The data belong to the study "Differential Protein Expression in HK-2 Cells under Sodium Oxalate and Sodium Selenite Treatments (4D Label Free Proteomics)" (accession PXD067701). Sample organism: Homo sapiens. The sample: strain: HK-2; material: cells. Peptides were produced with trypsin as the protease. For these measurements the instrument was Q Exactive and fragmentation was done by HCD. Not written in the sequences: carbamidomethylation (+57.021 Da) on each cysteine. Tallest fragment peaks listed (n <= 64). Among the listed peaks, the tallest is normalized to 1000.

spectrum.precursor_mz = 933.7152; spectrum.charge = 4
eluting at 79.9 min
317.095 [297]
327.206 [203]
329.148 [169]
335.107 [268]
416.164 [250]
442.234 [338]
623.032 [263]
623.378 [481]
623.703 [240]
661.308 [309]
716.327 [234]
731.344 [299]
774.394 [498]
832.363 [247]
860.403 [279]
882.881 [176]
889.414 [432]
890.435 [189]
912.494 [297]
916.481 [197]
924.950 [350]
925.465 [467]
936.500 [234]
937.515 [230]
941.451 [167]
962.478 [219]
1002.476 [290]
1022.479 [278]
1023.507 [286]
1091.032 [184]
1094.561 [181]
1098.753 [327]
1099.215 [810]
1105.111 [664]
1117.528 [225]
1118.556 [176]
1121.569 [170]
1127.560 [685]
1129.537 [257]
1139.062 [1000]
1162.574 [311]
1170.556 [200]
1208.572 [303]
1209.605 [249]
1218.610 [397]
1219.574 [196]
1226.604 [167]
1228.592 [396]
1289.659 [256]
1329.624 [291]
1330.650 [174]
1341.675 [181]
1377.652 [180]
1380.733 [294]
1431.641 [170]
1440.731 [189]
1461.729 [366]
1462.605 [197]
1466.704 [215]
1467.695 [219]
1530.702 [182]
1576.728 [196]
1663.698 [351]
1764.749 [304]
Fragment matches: 860.403 y(7); 1127.560 y(10); 1228.592 y(11); 1329.624 y(12); 1466.704 y(13); 1139.062 y(21)++; 335.107 b(3); 1002.476 b(20)++; 774.394 y(14)-H2O++; 941.451 y(17)-NH3++; 317.095 b(3)-H2O; 416.164 b(4)-H2O; 1467.695 y(13) iso1
Likeliest peptide: SCSVTDAVAEQGHLPPPSVAYVHTTPGLPSGWEER (60%)
Precursor neutral mass: 3730.832 Da